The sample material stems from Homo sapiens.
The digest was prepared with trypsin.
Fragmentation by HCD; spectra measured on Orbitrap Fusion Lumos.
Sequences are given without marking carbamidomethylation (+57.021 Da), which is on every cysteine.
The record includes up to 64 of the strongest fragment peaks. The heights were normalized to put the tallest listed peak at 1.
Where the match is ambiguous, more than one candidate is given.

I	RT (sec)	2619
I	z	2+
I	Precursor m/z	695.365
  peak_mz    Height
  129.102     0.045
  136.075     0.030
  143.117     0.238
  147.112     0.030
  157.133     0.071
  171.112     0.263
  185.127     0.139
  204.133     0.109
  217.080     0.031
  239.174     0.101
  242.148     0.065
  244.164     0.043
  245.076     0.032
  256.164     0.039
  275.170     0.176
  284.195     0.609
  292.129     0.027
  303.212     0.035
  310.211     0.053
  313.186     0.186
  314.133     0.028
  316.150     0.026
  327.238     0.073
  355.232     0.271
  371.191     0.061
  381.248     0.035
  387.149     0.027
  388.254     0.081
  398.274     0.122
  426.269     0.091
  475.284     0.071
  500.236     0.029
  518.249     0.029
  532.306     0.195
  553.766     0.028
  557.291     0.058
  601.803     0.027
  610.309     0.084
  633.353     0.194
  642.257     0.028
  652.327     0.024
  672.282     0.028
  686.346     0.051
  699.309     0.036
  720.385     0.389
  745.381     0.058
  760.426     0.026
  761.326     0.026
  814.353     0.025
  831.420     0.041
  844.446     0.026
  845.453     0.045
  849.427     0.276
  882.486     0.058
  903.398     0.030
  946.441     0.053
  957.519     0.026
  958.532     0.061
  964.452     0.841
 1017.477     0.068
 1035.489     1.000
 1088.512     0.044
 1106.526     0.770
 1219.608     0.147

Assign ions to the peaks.
1035.489 y9+, 964.452 y8+, 1106.526 y10+, 284.195 b3+, 355.232 b4+, 171.112 b2+, 143.117 a2+, 1219.608 y11+, 185.127 LA internal, 398.274 a5+, 426.269 b5+, 610.309 y11++, 327.238 a4+, 157.133 LA-CO internal, 1017.477 y9-H2O+, 946.441 y8-H2O+, 686.346 precursor-H2O++, 129.102 y1-H2O+, 1088.512 y10-H2O+, 256.164 LAA internal, 147.112 y1+, 136.075 imm Y, 518.249 y9++, 553.766 y10++, 601.803 y11-NH3++, 844.446 b9+

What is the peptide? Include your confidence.
AVLAAASPYFHDK - highly likely, 95%

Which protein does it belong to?
Zinc finger and BTB domain-containing protein 9 (ZBTB9, Q96C00), residues 64 to 76.

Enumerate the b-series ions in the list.
b2, b3, b4, b5 and b9.

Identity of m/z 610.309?
m/z 610.309 is due to y11++, that is, the last 11 residues (LAAASPYFHDK), charge 2+.